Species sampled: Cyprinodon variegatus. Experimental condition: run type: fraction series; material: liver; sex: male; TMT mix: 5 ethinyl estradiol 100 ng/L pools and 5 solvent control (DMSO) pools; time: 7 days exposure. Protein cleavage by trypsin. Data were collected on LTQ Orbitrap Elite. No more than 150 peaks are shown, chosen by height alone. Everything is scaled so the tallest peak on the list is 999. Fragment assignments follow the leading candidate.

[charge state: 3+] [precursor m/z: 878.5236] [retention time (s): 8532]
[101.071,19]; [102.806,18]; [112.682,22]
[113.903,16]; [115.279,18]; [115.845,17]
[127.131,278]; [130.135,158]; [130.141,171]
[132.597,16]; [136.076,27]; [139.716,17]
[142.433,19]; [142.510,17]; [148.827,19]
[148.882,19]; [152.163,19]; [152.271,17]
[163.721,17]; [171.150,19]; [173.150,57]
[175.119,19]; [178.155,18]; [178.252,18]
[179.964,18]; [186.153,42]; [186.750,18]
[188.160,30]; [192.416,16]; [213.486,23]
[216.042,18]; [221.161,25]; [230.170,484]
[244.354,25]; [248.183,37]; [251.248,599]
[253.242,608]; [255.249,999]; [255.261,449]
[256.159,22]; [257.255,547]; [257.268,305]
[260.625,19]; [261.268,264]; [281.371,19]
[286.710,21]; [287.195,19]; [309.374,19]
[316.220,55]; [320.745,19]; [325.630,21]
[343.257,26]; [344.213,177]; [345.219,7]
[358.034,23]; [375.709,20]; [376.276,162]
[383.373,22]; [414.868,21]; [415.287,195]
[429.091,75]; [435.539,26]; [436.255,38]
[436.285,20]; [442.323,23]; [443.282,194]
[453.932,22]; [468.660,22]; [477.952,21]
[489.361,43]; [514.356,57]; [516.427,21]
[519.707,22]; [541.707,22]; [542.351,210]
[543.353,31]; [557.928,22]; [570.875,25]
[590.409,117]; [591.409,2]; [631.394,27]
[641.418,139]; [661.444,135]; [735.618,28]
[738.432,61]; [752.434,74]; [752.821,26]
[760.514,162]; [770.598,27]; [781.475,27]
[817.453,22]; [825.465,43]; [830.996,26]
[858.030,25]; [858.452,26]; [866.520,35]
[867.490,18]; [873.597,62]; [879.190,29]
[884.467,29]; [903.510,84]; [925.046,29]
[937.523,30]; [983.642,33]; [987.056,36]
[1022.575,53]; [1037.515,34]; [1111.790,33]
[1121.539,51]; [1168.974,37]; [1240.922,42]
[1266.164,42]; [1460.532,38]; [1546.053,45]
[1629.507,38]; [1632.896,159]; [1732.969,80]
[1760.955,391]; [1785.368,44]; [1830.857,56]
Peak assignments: [(376.276, "y1"), (489.361, "y2"), (590.409, "y3"), (661.444, "y4"), (760.514, "y5"), (873.597, "y6"), (344.213, "b1"), (443.282, "b2"), (542.351, "b3"), (641.418, "b4"), (903.510, "b6"), (752.434, "b9++"), (1632.896, "b10"), (1760.955, "b11"), (937.523, "b12++"), (987.056, "b13++"), (1022.575, "b14++"), (287.195, "y3-NH3++"), (983.642, "y7-H2O"), (316.220, "a1"), (415.287, "a2"), (514.356, "a3"), (1732.969, "a11"), (101.071, "immonium Q"), (230.170, "cleaved tag"), (127.131, "reporter ion"), (130.135, "reporter ion"), (130.141, "reporter ion"), (345.219, "b1 iso1"), (543.353, "b3 iso1"), (591.409, "y3 iso1")]
Likeliest peptide: [+229.1629]-NVVVFDK[+229.1629]NEEQIVATLK[+229.1629]
Certainty: very high
Elemental formula: C111[13C]12H204N25[15N]3O34
Calculated monoisotopic mass: 2632.5408 Da
Precursor error: +3.1 ppm
Intensity explained: 39%
Cleavages seen: 13 of 16
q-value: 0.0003